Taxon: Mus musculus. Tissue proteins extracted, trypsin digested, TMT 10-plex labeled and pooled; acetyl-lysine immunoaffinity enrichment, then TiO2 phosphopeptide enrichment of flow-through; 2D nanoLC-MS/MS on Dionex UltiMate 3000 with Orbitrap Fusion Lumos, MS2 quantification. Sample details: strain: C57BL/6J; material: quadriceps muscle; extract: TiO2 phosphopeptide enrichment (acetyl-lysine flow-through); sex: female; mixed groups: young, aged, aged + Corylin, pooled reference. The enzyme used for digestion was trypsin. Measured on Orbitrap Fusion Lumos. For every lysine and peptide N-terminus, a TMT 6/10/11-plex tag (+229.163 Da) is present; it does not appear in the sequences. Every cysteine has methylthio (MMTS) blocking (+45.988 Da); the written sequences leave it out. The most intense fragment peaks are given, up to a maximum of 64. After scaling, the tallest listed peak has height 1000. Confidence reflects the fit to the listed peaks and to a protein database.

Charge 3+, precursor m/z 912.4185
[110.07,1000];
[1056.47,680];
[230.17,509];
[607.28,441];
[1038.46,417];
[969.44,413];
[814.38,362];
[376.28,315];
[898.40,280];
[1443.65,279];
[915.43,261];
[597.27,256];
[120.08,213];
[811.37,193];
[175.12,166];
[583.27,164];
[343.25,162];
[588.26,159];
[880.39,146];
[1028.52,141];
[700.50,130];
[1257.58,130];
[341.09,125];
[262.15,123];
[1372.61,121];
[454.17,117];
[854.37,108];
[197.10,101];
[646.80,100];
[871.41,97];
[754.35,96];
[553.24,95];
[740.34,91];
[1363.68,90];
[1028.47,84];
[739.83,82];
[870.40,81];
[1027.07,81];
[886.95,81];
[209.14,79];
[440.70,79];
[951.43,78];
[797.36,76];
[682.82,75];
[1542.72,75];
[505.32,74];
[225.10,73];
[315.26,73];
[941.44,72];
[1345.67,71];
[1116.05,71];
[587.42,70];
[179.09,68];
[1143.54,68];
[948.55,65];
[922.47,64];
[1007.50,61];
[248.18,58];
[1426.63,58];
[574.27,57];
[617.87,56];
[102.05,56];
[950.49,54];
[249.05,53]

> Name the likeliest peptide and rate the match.
LCDFGSASHVADNDITPY(ph)LVSR
Match probability: 99%
Lower-ranked matches: none in contention

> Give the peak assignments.
110.07 Imm-H, 120.08 Imm-F, 175.12 y1, 197.10 internal-SH-CO, 225.10 internal-SH, 230.17 cleaved tag, 262.15 y2, 315.26 a1, 341.09 internal-PY(ph), 343.25 b1, 454.17 internal-PY(ph)L, 553.24 internal-PY(ph)LV, 588.26 b9-H2O++, 597.27 b9++, 607.28 b3, 646.80 b10++, 739.83 b12++, 740.34 b12++ isotope, 754.35 b4, 797.36 y6-NH3, 811.37 b5, 814.38 y6, 854.37 b14++, 870.40 a6, 880.39 b6-H2O, 898.40 b6, 915.43 y7, 941.44 a7, 951.43 b7-H2O, 969.44 b7, 1028.47 a8, 1028.52 y8, 1038.46 b8-H2O, 1056.47 b8, 1143.54 y9, 1257.58 y10, 1372.61 y11, 1426.63 y12-NH3, 1443.65 y12, 1542.72 y13

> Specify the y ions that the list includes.
y1, y2, y6, y7, y8, y9, y10, y11, y12 and y13.